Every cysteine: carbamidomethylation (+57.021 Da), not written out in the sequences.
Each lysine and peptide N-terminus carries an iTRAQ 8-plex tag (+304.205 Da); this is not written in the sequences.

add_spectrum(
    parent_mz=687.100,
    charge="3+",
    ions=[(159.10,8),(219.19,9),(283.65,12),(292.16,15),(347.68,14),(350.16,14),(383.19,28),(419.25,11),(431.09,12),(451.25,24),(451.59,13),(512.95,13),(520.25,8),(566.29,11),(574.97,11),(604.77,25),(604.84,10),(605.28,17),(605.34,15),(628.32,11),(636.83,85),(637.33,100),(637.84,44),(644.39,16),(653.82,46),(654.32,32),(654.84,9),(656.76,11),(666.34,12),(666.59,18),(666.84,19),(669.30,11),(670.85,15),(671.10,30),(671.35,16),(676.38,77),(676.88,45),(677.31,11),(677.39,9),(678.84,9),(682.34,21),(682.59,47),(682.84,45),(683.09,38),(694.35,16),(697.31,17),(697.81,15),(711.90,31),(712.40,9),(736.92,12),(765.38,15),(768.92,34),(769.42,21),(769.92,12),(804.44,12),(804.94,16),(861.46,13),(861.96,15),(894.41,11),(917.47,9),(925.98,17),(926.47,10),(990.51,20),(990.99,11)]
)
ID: M(ox)AIRVVKDAK
Est. probability: 95%
Chemical formula: C70[13C]21H163N24[15N]3O23S; Calculated mass: 2058.2751 Da; Intensity explained: 16%; Bond coverage: 5 of 9; Neutral mass: 2058.278 Da; Residues the ladder does not order: I3-V6, D8-A9
What each peak is: 451.25 y1, 637.33 y3, 711.90 b7 2+, 768.92 y8 2+, 804.44 y9 2+, 990.51 b6

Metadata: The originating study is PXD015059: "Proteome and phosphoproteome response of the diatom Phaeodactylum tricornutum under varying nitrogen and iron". Sampled organism(s): Phaeodactylum tricornutum. Experimental condition: material: cells; fraction: fraction 4. These spectra were measured on LTQ Orbitrap Velos. The fragment scans are low resolution (about ±0.5 m/z).